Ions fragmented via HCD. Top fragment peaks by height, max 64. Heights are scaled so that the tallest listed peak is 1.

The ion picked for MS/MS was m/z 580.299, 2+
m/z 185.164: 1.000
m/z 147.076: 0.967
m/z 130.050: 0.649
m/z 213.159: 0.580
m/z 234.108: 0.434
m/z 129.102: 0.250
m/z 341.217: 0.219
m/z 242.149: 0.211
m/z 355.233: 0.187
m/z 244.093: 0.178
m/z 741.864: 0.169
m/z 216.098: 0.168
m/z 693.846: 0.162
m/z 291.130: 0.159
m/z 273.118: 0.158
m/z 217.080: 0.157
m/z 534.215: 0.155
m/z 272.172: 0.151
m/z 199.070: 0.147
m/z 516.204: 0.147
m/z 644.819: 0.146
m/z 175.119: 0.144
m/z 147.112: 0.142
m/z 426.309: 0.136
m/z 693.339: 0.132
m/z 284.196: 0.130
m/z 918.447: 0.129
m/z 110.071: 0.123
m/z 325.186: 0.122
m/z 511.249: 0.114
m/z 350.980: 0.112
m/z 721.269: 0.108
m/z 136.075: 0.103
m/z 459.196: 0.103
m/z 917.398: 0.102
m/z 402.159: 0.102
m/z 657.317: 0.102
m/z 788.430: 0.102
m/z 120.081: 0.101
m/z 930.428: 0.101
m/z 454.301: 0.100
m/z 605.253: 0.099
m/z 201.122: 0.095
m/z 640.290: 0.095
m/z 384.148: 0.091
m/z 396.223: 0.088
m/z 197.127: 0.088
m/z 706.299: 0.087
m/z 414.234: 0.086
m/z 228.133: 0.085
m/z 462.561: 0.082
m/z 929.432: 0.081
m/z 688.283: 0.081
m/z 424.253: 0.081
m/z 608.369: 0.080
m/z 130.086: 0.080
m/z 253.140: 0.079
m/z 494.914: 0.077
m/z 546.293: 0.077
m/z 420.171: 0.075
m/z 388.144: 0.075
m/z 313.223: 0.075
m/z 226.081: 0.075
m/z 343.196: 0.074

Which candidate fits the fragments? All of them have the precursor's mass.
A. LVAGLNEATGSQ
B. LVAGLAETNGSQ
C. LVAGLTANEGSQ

Which one? C, LVAGLTANEGSQ.

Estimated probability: 0.99
Ions assigned: 130.050 = y1-NH3, 147.076 = y1, 185.164 = a2, 213.159 = b2, 216.098 = y2-H2O, 217.080 = y2-NH3, 226.081 = int. NE-H2O, 228.133 = int. VAG, 234.108 = y2, 242.149 = int. AGL, 244.093 = int. NE, 273.118 = y3-H2O, 284.196 = b3, 291.130 = y3, 313.223 = a4, 341.217 = b4, 343.196 = int. AGLT, 388.144 = int. NEGS, 402.159 = y4-H2O, 420.171 = y4, 426.309 = a5, 454.301 = b5, 516.204 = y5-H2O, 534.215 = y5, 605.253 = y6, 608.369 = b7-H2O, 688.283 = y7-H2O, 706.299 = y7, 929.432 = y10-H2O